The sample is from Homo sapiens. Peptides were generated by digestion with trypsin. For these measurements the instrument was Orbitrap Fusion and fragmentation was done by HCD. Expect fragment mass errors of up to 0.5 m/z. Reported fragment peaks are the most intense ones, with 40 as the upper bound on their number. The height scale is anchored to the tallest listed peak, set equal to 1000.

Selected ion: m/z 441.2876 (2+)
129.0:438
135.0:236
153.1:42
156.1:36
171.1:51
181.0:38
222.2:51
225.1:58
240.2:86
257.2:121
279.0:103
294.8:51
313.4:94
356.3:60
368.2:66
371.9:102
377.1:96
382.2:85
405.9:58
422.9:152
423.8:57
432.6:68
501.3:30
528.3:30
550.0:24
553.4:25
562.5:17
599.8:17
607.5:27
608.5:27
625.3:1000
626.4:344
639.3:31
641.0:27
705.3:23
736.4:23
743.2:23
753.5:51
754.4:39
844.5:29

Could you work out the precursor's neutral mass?
880.561 Da, from (m/z − 1.00728) × 2.

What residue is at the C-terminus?
Lysine (K).

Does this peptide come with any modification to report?
No reportable modification.

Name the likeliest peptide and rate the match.
  KKPQRPK - high

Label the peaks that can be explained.
y1-H2O: 129.0
b2-NH3: 240.2
b2: 257.2
y5++: 313.4
y6++: 377.1
y3-H2O: 382.2
y4: 528.3
y5: 625.3
y5 13C: 626.4
y6-NH3: 736.4
y6: 753.5

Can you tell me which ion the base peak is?
At m/z 625.3: y5, corresponding to the last 5 residues (PQRPK), charge 1+.

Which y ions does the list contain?
y4, y5 and y6.

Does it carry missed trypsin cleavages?
Cleavage was missed after K1, for a total of 1.

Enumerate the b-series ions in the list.
b2.